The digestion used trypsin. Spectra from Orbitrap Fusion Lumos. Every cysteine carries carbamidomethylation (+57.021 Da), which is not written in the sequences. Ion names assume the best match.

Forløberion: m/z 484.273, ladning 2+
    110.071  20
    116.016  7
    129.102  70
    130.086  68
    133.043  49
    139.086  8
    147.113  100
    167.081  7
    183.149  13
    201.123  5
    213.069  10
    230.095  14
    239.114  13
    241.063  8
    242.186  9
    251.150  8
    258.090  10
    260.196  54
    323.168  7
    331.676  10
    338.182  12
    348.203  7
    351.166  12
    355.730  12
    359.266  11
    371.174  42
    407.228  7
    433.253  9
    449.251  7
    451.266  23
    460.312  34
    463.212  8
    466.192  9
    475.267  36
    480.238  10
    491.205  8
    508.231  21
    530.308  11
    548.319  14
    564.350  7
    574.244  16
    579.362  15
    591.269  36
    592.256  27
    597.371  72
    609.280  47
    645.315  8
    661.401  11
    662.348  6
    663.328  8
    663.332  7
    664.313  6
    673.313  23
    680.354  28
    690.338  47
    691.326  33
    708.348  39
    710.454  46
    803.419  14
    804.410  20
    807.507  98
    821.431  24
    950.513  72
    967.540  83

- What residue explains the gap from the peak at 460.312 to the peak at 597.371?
  Here the gap is 137.059, a match for histidine (H) with its residue mass of 137.059.

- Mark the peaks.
  y_1 at 147.11 | y_7 at 807.51 | precursor at 967.54 | y_5 at 597.37 | y_1-H2O at 129.10 | y_1-NH3 at 130.09 | y_2 at 260.20 | a_1 at 133.04 | b_6-H2O at 690.34 | b_5 at 609.28 | y_6 at 710.45 | b_3 at 371.17 | b_6 at 708.35 | precursor-H2O^2 at 475.27 | b_5-H2O at 591.27 | y_4 at 460.31 | a_6 at 680.35 | b_7 at 821.43 | int LHTV at 451.27 | b_4 at 508.23 | immonium H at 110.07 | y_5-H2O at 579.36 | b_7-H2O at 803.42 | int PLHTV at 548.32 | a_2 at 230.10 | int HT at 239.11 | int HTV at 338.18 | y_6^2 at 355.73 | int PLHTVL at 661.40 | y_3 at 359.27 | a_4 at 480.24 | b_2 at 258.09 | y_2-H2O at 242.19 | int LH at 251.15 | int PLHT at 449.25 | int PLH at 348.20 | int TV at 201.12

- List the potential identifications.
  CPLHTVLK
Confidence: very strong, 99%
Close rivals: none

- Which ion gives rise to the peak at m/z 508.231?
  That's b_4 at m/z 508.231, in other words the first 4 residues (CPLH), charge 1+.